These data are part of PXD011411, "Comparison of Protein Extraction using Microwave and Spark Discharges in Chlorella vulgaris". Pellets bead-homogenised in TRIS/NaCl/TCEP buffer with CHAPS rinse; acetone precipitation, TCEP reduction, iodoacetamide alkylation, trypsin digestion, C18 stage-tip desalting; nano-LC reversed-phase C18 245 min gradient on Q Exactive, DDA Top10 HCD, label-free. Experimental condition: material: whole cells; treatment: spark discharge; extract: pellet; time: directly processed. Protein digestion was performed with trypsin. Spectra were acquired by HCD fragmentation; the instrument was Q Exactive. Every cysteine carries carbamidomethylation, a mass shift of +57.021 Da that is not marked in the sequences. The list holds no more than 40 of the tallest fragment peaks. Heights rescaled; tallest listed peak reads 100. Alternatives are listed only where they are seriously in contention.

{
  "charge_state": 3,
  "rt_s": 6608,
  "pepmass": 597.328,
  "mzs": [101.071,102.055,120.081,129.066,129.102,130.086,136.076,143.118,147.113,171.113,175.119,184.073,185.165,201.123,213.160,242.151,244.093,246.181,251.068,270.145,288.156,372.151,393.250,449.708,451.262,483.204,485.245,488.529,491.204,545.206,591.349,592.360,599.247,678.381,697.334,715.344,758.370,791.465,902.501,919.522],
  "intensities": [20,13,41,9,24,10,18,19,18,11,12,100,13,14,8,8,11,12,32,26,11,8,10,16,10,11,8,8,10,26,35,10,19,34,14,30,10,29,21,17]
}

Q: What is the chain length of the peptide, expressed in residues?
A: The peptide is 18 residues long.

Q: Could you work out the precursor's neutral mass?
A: Using (m/z − 1.00728) × 3, the mass is 1788.962 Da.

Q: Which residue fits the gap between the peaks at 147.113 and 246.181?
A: The spacing comes out at 99.068. That corresponds to valine (V), residue mass 99.068.

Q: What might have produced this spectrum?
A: SSIVDAGAGIQLSPTFVK
Posterior probability: 99%

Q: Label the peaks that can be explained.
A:
120.081	immonium F
591.349	y5
678.381	y6
791.465	y7
270.145	b3-H2O
129.102	y1-H2O
902.501	y8-NH3
101.071	immonium Q
147.113	y1
919.522	y8
246.181	y2
288.156	b3
244.093	internal-DAG
130.086	y1-NH3
451.262	y8-H2O++
758.370	b9
393.250	y3
242.151	internal-AGI